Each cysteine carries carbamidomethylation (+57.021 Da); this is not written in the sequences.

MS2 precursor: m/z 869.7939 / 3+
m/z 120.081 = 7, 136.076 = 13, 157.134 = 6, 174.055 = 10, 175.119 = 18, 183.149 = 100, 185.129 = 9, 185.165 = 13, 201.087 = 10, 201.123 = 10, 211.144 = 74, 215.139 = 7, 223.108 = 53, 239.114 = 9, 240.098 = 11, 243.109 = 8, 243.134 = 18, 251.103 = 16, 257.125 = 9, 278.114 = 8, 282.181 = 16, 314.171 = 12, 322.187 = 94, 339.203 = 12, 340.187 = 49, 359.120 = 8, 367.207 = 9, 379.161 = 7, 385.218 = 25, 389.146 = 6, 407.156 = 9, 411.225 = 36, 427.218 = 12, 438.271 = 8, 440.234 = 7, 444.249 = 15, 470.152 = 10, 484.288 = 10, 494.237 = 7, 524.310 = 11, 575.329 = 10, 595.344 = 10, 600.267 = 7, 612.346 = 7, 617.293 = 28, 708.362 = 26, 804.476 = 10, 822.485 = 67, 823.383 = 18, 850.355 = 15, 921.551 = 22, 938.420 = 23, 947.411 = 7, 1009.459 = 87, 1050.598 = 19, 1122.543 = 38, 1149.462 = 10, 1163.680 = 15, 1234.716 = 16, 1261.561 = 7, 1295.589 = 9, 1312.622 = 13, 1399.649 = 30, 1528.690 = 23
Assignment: SYQQDDIPIAEIALEVPLQVHTK
Chance of being right: 99%
Modified residues: none
Chemical formula: C117H187N29O38
Monoisotopic mass: 2606.3592 Da
Bond coverage: 12 of 22
Order not shown by the fragments: S1-Y2, Q4-I7, I9-I12, P17-L18, H21-K23
Identified fragments:
  136.08 imm(Y)
  223.11 a2
  251.10 b2
  282.18 int. PIA
  314.17 int. IAE
  339.20 int. PLQ
  359.12 int. QDD
  367.21 y3-H2O
  379.16 b3
  385.22 y3
  411.23 int. PIAE
  438.27 int. VPLQ
  484.29 y4
  524.31 int. PIAEI
  575.33 int. PLQVH
  595.34 int. PIAEIA
  612.35 y5
  804.48 y7-H2O
  822.49 y7
  850.36 b7
  921.55 y8
  947.41 b8
  1050.60 y9
  1163.68 y10
  1234.72 y11

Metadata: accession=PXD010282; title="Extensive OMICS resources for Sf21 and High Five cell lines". Organisms in this study: Spodoptera frugiperda and Trichoplusia ni. The sample: strain: Sf21; material: cells; extract: tryptic peptides, high pH reversed-phase prefractionated; method: MaxQuant Andromeda peak list, HCD FTMS. Enzymatic digestion was performed using trypsin. Processing: isotope clusters collapsed and converted to charge 1; other peaks left as measured.